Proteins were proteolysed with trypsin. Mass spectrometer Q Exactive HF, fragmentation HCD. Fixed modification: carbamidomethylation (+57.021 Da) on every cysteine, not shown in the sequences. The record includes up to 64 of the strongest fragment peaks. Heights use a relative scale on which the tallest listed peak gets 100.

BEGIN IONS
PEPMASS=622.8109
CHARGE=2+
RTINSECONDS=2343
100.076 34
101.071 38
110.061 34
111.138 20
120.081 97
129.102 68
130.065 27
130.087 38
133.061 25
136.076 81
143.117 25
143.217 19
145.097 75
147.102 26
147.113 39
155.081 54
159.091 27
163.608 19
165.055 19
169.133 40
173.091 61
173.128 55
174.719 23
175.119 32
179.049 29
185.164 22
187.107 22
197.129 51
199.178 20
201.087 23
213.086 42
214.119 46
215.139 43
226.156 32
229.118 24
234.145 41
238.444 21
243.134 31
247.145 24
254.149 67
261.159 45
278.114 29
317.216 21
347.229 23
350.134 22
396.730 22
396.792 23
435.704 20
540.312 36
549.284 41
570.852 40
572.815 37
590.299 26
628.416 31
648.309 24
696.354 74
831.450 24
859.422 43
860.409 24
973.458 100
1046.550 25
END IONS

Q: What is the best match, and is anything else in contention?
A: ATVNYFSDLSK (99%)

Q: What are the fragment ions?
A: y1 147.113; y2 234.145; y3 347.229; y5 549.284; y6 696.354; y7 859.422; y8 973.458; b2 173.091; y1-H2O 129.102; y1-NH3 130.087; b2-H2O 155.081; b3-H2O 254.149; a2 145.097; int(FSD) 350.134; F immonium 120.081; Y immonium 136.076

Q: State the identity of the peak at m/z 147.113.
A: At m/z 147.113: y1, corresponding to the last residue (K), charge 1+.